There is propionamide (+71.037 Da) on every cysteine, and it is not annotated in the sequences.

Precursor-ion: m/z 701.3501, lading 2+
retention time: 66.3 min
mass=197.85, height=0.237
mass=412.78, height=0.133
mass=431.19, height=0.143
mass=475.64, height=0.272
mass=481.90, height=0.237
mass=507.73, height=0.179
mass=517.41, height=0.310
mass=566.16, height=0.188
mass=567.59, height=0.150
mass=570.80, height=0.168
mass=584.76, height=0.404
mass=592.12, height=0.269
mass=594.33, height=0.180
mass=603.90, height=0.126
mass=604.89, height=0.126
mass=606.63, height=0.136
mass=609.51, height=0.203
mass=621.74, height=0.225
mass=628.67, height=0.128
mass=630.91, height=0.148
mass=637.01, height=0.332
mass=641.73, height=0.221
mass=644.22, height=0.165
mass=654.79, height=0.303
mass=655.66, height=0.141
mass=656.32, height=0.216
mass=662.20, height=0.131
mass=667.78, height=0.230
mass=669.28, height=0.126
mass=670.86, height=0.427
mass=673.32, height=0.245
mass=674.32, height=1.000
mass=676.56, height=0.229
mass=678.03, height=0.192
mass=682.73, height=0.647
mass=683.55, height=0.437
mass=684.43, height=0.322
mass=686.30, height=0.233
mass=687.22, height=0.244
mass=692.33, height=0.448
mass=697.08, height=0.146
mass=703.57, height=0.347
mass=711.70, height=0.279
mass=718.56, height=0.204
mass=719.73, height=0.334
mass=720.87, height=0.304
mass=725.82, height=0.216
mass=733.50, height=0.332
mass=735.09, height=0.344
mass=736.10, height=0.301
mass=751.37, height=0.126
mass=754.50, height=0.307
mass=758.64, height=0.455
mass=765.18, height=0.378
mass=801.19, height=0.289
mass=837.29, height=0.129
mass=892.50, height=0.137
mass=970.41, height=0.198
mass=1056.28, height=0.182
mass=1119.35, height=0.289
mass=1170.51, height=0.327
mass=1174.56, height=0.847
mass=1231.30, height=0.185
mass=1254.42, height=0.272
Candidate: NLTDAEAQDLVGR
Match confidence: probable
Modified residues: none; Chemical formula: C57H96N18O23; Monoisotopic mass: 1400.6896 Da; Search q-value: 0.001; Source protein: Catalase (Defa_08420, A0ABQ0E6I3); Position in protein: 225-237; Neutral mass: 1400.686 Da
Peak labels: y6 at 687.22, y7 at 758.64, y11 at 1174.56, b6 at 644.22, b11 at 1170.51, y6-H2O at 669.28, prec-H2O++ at 692.33

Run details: Sample from Desulfovibrio falkowii. Sample conditions: strain: G11 (DSM 7057); material: cells; medium: heterotrophic (acetate/H2/CO2/sulphate); time: late exponential phase. The protein sample was treated with trypsin for digestion. Data were collected with CID fragmentation on LTQ Orbitrap. Fragments were measured at unit resolution, so match them within 0.5 m/z.